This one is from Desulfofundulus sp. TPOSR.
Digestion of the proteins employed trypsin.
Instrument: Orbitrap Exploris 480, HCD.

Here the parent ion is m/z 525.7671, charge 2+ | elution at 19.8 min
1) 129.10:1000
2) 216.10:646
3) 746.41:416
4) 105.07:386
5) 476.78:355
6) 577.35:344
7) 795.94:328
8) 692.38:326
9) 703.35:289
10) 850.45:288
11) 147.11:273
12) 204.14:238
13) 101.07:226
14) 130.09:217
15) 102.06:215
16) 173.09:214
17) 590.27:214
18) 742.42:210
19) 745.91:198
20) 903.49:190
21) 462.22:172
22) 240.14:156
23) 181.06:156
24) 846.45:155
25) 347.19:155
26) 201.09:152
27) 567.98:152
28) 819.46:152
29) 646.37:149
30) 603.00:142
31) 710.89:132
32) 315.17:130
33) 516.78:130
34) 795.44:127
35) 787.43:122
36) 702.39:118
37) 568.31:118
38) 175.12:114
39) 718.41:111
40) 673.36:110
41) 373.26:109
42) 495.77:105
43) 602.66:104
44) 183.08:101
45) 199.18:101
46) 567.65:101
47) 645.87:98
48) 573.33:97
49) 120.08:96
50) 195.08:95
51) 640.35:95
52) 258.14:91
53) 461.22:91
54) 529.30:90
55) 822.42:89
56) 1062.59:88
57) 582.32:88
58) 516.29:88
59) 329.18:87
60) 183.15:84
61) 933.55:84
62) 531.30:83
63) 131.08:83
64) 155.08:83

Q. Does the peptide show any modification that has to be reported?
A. The answer is no.

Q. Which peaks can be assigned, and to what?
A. 175.12: y1+, 373.26: y3+, 577.35: y5+, 692.38: y6+, 850.45: y8+, 201.09: b2+, 183.08: b2-H2O+, 102.06: a1+, 173.09: a2+, 120.08: immonium F

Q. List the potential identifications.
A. EAGTDGFVVR
Certainty: high

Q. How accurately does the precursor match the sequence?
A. Referenced to the computed m/z of 525.7644, the error is +5.2 ppm.

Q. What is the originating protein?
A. Bifunctional enzyme IspD/IspF (ispDF, A0A1M6G339, Desulfofundulus thermosubterraneus), residues 143 to 152.